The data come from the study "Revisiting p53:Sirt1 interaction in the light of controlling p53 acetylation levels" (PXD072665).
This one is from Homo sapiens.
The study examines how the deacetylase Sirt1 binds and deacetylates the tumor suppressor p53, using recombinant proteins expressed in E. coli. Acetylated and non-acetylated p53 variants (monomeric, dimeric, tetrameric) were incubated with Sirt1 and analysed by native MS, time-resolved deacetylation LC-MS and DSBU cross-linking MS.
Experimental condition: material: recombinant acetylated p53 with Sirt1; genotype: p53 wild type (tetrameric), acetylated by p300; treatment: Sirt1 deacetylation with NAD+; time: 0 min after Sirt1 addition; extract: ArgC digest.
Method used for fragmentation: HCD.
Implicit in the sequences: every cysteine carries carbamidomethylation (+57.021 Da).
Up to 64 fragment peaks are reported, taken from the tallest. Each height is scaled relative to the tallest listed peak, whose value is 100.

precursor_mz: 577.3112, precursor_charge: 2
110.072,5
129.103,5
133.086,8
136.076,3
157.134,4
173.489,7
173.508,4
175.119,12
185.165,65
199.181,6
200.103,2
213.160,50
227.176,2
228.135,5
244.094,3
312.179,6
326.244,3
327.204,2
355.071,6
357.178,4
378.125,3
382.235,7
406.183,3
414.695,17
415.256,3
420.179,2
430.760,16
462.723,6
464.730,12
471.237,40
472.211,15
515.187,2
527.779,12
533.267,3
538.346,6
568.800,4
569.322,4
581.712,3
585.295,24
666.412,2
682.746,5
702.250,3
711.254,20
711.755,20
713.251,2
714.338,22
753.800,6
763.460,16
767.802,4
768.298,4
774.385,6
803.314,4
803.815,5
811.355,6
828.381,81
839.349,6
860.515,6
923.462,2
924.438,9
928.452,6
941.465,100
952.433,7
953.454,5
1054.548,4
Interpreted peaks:
175.119	y1 +R
312.179	y2 +H
472.211	y3 +C
585.295	y4 +L
714.338	y5 +E
828.381	y6 +N
414.695	y6^2
941.465	y7 +I
471.237	y7^2
1054.548	y8 +I
527.779	y8^2
213.160	b2 +VI
326.244	b3 +I
811.355	y6-NH3
406.183	y6-NH3^2
923.462	y7-H2O
924.438	y7-NH3
462.723	y7-NH3^2
185.165	a2
568.800	parent-NH3^2
199.181	int. II-CO
227.176	int. II
228.135	int. IN
244.094	int. NE
357.178	int. INE
110.072	imm. H
Proposed peptides:
  VIINELCHR (very strong)
Modified residues: only the fixed ones | Monoisotopic mass: 1152.6074 Da | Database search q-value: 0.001 | Species: Homo sapiens | Termini: one end was not made by the enzyme | Order not shown by the fragments: none